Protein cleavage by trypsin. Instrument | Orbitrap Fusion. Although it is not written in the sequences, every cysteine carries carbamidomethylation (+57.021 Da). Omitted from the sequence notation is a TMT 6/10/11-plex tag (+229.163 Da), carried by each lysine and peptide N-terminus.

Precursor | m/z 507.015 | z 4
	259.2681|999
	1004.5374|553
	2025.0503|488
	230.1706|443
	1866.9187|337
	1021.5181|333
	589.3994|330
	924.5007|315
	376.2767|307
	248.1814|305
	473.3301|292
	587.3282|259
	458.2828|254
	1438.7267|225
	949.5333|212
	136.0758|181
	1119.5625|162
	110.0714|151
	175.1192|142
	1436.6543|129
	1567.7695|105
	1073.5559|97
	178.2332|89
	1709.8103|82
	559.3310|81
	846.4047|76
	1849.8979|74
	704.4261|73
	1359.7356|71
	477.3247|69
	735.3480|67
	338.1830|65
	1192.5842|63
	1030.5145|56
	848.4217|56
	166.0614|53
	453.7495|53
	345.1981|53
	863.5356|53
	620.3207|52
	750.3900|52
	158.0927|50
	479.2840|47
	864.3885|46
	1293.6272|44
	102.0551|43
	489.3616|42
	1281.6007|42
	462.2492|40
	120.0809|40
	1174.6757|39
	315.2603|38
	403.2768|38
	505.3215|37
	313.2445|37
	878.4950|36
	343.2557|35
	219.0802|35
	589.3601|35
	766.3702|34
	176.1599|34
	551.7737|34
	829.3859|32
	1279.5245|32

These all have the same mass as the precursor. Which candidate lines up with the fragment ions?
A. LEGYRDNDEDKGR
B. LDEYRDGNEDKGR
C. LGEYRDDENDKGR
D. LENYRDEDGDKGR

B, namely LDEYRDGNEDKGR.

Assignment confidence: confident, 99%
Peak labels: 102.0551 is E immonium, 136.0758 is Y immonium, 158.0927 is y1-NH3, 175.1192 is y1, 230.1706 is intact tag, 315.2603 is a1, 343.2557 is b1, 453.7495 is b5 2+, 458.2828 is b2, 551.7737 is y8-NH3 2+, 559.3310 is a3, 587.3282 is b3, 589.3994 is y3, 704.4261 is y4, 750.3900 is b4, 1004.5374 is y7, 1021.5181 is b6, 1119.5625 is y8, 1192.5842 is b8, 1436.6543 is b10, 1438.7267 is y10, 1567.7695 is y11, 2025.0503 is precursor